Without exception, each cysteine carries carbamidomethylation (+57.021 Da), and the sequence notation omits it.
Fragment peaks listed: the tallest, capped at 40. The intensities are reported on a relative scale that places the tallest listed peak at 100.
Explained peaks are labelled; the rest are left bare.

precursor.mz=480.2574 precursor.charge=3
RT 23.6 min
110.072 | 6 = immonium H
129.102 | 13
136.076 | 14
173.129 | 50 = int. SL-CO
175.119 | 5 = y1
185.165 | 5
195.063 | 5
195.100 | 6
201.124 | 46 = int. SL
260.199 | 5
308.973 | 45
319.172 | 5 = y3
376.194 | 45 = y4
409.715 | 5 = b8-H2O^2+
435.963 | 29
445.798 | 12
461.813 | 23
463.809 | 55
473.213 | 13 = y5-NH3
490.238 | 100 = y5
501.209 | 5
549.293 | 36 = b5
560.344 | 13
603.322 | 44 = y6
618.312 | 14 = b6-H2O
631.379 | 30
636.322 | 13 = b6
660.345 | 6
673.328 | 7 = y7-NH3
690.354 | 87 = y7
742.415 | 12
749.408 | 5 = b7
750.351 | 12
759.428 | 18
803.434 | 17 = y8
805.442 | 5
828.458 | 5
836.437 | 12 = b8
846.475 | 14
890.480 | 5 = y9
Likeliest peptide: GTRPHSLSLNGGSR
Confidence: near certain
Molecular formula: C58H99N23O20 | Precursor mass error: +4.6 ppm | Explained intensity: 61% | Bond coverage: 8 of 13 | Protein: Protein ENTREP3 (ENTREP3, P81408) | Location: 651-664 | Species: Homo sapiens | Order not shown by the fragments: G1-H5, G12-S13

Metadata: The origin of the sample is Homo sapiens. The digestion used trypsin. The spectra were recorded with HCD fragmentation.